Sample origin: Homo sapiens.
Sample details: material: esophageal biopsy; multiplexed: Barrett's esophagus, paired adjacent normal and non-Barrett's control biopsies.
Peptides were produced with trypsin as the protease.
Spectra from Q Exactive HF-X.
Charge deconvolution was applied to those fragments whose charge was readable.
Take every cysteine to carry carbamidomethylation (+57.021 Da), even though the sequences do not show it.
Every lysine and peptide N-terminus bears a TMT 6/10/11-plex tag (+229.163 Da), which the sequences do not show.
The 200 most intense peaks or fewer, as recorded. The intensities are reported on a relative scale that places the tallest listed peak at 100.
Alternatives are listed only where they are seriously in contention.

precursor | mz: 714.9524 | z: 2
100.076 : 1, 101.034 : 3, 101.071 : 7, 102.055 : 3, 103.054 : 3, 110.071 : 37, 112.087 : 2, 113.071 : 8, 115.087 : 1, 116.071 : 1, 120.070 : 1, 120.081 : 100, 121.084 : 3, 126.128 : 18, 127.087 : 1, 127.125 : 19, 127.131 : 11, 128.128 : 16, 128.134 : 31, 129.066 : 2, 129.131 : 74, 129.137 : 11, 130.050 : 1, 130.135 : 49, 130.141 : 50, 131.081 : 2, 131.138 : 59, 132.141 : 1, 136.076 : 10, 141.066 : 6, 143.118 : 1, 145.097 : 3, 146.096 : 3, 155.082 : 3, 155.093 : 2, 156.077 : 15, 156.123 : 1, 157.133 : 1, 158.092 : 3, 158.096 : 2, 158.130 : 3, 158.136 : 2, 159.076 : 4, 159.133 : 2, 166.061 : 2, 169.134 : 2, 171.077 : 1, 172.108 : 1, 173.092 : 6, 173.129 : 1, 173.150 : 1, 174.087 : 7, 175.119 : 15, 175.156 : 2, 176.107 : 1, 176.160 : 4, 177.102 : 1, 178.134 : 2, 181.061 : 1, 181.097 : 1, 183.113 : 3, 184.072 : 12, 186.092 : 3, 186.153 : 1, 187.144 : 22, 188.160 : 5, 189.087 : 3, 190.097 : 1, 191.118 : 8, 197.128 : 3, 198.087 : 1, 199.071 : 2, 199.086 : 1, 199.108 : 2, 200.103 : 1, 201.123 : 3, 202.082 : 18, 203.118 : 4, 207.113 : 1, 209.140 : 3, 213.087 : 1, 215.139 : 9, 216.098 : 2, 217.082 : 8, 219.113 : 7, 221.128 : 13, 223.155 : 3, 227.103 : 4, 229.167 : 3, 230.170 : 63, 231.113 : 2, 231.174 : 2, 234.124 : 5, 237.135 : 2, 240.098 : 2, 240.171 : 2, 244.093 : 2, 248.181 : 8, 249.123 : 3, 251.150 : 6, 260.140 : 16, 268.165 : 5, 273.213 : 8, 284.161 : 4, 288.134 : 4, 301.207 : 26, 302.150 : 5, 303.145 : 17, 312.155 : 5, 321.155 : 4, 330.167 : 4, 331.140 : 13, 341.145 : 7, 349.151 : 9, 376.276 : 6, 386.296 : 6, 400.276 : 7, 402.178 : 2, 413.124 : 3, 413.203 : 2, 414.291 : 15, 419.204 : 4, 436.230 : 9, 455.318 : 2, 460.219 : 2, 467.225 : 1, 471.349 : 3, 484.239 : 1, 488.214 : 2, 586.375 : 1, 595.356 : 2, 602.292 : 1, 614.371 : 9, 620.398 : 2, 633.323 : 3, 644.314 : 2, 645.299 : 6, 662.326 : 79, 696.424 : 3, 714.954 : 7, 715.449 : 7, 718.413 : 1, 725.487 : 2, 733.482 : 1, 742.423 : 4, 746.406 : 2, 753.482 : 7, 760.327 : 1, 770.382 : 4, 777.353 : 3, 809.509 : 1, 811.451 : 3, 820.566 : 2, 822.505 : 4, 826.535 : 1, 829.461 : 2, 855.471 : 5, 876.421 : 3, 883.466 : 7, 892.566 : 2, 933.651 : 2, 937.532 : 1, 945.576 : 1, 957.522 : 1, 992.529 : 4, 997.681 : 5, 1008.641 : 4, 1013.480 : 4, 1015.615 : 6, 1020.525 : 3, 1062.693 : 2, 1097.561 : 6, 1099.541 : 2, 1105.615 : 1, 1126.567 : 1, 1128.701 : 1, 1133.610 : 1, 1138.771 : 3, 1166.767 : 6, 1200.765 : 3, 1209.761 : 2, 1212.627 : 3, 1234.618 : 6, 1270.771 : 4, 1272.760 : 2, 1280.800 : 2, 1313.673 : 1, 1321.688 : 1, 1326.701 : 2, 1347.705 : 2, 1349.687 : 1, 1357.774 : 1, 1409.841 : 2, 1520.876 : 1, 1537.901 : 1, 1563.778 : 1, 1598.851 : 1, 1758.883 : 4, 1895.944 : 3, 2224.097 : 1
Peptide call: not identified